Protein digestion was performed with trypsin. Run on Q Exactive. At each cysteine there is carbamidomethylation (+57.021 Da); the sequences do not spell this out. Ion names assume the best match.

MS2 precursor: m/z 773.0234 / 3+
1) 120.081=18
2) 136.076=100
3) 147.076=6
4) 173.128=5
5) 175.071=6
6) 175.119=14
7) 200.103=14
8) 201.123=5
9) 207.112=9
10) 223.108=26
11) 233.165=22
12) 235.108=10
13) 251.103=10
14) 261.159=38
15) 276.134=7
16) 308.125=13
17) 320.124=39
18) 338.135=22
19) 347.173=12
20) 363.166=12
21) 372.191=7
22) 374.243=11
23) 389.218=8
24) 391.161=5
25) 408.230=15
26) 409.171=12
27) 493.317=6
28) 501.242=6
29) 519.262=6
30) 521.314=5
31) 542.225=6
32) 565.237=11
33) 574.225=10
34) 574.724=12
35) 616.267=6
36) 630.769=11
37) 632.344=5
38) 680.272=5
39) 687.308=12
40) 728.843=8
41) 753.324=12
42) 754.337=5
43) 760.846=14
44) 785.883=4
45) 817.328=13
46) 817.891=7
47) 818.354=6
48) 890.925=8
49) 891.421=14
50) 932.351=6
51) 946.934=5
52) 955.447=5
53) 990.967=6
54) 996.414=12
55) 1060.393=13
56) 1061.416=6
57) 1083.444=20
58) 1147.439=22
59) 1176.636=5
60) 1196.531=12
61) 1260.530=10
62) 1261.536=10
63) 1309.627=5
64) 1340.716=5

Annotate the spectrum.
mz,ion
175.119,y1 +R
565.237,y4 +QM[Oxidation]D
680.272,y5 +D
817.328,y6 +H
932.351,y7 +D
1060.393,y9 +GA
1147.439,y10 +S
574.225,y10++
1260.530,y11 +L
630.769,y11++
687.308,y12++ +L
760.846,y13++ +F
890.925,y15++ +FI
175.071,b2 +SS
338.135,b3 +Y
409.171,b4 +A
501.242,y4-CH4SO
616.267,y5-CH4SO
753.324,y6-CH4SO
996.414,y9-CH4SO
1083.444,y10-CH4SO
542.225,y10-CH4SO++
1196.531,y11-CH4SO
1309.627,y12-CH4SO
728.843,y13-CH4SO++
320.124,b3-H2O
391.161,b4-H2O
147.076,a2
173.128,internal LS-CO
200.103,internal AQ
201.123,internal LS
207.112,internal YA-CO
223.108,internal SY-CO
233.165,internal FI-CO
235.108,internal YA
251.103,internal SY
261.159,internal FI
276.134,internal QF
347.173,internal AQF
363.166,internal YAQ
374.243,internal IFL
389.218,internal QFI
408.230,internal FIF
521.314,internal FIFL
120.081,Imm-F
136.076,Imm-Y
574.724,y10++ isotope
754.337,y6-CH4SO isotope
891.421,y15++ isotope
1261.536,y11 isotope

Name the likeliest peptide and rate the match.
SSYAQFIFLLSGADHDQM[Oxidation]DR
Probability correct: 99%

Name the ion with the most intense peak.
mz=136.076; ion=Imm-Y; description=the immonium ion of tyrosine

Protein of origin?
Probable phosphatase Rv3661 (Rv3661, P9WGJ1), residues 63 to 82.

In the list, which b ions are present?
b2, b3 and b4.

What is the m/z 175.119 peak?
mz=175.119; ion=y1; description=the last residue (R), charge 1+